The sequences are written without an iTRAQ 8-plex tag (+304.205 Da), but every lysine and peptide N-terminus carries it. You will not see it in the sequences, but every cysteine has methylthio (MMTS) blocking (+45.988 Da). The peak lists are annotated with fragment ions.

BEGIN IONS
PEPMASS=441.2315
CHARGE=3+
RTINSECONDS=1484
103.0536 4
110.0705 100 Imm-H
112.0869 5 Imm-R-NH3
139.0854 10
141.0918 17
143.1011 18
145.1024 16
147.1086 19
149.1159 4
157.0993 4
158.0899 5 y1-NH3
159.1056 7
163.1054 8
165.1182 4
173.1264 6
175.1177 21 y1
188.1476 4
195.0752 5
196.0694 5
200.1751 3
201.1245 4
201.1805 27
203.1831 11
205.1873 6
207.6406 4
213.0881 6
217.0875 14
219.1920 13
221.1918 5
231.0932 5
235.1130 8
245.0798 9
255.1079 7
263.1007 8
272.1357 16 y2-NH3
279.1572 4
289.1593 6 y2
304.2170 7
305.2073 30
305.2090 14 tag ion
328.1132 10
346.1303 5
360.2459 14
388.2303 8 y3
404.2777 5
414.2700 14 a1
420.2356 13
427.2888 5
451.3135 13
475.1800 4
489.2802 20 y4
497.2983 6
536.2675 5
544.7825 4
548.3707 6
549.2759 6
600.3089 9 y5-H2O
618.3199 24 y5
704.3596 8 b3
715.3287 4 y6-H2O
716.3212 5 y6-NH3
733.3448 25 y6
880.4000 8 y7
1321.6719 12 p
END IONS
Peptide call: HFDETVNR
How sure: 99%
Molecular formula: C50[13C]7H88N17[15N]O18 | Calculated mass: 1320.6729 Da | Precursor error: -0.2 ppm | Matched intensity: 43% | Bonds covered: 7 of 7 | Source protein: Dolichyl-diphosphooligosaccharide--protein glycosyltransferase subunit 1 (RPN1, P04843) | Species: Homo sapiens | Order not shown by the fragments: none

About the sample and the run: Source species: Homo sapiens. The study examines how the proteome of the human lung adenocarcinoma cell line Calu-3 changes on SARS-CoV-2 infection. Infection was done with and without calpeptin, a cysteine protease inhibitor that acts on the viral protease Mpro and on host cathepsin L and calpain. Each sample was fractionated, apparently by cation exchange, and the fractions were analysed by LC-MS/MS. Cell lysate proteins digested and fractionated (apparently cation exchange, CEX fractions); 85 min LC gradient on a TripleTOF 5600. Experimental condition: strain: Calu-3; material: cells. Digest: trypsin. Note that the instrument was TripleTOF 5600.